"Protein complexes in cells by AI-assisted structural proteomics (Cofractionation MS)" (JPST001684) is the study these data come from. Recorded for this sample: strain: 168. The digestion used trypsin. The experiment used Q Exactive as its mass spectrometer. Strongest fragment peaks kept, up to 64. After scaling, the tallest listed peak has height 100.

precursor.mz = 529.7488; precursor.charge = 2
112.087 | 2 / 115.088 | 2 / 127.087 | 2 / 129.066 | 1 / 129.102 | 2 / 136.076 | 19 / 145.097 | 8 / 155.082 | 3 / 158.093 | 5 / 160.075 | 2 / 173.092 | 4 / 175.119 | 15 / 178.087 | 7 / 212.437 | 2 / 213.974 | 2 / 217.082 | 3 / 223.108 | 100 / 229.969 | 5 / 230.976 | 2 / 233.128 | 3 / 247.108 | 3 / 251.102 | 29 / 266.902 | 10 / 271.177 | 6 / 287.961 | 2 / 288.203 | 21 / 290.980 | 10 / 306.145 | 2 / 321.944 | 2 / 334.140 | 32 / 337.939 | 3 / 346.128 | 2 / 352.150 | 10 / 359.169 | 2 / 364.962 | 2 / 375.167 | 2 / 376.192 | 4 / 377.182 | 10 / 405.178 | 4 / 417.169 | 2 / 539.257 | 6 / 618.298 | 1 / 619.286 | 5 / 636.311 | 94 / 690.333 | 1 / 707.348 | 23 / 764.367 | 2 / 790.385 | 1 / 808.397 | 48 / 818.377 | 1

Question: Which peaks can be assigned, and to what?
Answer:
y1: 175.119
y3: 376.192
y4: 539.257
y5: 636.311
y6: 707.348
y7: 808.397
b2: 251.102
b3: 352.150
y1-NH3: 158.093
y3-NH3: 359.169
y5-H2O: 618.298
y5-NH3: 619.286
y7-H2O: 790.385
b3-H2O: 334.140
b4-H2O: 405.178
a2: 223.108
internal TA-CO: 145.097
internal TA-H2O: 155.082
internal TA: 173.092
internal PYN: 375.167
immonium R-NH3: 112.087
immonium Y: 136.076

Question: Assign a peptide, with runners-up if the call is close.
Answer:
#1 SYTAPYNSR: 99%

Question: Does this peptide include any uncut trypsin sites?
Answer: The peptide contains none.

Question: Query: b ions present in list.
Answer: b2 and b3.